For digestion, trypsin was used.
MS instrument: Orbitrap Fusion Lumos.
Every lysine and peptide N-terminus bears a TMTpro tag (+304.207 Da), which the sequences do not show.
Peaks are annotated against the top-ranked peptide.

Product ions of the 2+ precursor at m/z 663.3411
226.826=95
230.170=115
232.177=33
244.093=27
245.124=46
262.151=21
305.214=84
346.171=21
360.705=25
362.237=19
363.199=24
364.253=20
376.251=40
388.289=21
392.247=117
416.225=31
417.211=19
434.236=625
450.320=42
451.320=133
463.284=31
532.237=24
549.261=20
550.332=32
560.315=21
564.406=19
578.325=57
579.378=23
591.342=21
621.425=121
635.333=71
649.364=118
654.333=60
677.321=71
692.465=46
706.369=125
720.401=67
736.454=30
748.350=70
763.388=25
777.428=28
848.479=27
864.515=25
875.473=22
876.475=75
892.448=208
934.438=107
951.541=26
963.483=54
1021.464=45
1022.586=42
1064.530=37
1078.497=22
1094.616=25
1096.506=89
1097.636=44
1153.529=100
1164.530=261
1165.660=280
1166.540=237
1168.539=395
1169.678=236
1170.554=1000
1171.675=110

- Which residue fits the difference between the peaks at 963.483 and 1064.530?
  The residue mass of threonine (T) is 101.048, which matches the gap of 101.047.

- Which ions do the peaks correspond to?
  434.236: y4
892.448: b6
649.364: b3
392.247: b1
934.438: y9
305.214: tag ion
677.321: y7
748.350: y8
720.401: b4
654.333: prec-H2O++
578.325: b2
963.483: b7
245.124: y2-NH3
1064.530: b8
550.332: a2
416.225: y4-H2O
777.428: b5
244.093: internal-AGD
363.199: y3
532.237: y5-NH3
262.151: y2
560.315: b2-H2O
346.171: y3-NH3
364.253: a1
549.261: y5
417.211: y4-NH3

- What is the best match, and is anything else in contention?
  SWAAGDATSR
Reliability: 0.99
Also possible: none close